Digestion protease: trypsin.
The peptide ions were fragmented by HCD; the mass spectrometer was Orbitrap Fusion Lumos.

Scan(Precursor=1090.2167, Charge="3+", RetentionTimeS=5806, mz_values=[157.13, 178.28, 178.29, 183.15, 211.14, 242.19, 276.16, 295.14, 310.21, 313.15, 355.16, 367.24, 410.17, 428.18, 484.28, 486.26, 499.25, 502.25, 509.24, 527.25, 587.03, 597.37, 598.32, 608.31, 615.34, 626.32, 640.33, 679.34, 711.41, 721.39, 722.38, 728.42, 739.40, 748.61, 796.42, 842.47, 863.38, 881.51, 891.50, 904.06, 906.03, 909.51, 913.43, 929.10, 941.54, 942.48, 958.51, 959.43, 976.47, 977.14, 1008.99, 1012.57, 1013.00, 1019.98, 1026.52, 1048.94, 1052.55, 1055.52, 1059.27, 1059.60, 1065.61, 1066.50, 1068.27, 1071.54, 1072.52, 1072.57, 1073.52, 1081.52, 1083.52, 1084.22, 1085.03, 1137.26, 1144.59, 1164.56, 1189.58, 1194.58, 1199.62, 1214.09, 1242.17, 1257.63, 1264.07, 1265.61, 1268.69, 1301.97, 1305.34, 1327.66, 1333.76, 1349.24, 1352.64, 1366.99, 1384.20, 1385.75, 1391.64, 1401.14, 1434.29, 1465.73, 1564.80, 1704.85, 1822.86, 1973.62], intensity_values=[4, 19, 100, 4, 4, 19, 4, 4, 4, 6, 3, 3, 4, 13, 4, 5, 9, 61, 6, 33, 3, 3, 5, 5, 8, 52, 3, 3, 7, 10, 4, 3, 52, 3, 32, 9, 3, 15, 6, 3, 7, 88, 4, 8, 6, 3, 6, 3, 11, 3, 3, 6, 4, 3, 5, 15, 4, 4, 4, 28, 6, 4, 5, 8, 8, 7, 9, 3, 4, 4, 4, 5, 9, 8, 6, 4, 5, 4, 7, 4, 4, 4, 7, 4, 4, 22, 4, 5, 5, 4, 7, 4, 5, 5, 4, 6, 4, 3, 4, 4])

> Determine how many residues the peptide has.
Residues: 29.

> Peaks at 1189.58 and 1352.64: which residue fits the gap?
The residue matching the gap of 163.06 is tyrosine (Y), residue mass 163.06.

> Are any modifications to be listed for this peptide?
Modifications to report: none.

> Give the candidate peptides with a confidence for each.
LDGSLPDSQIYYLVDASYQQAVNLLPEEK, probability 0.99

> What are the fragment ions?
y2 at 276.16 | b4-H2O at 355.16 | b5 at 486.26 | y4 at 502.25 | y5 at 615.34 | y6 at 728.42 | y7 at 842.47 | b9 at 913.43 | y8 at 941.54 | y9 at 1012.57 | b10 at 1026.52 | precursor-H2O+++ at 1084.22 | b11 at 1189.58 | y11 at 1268.69 | b12 at 1352.64 | b13 at 1465.73 | b14 at 1564.80 | y15 at 1704.85

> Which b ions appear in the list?
b5, b9, b10, b11, b12, b13 and b14.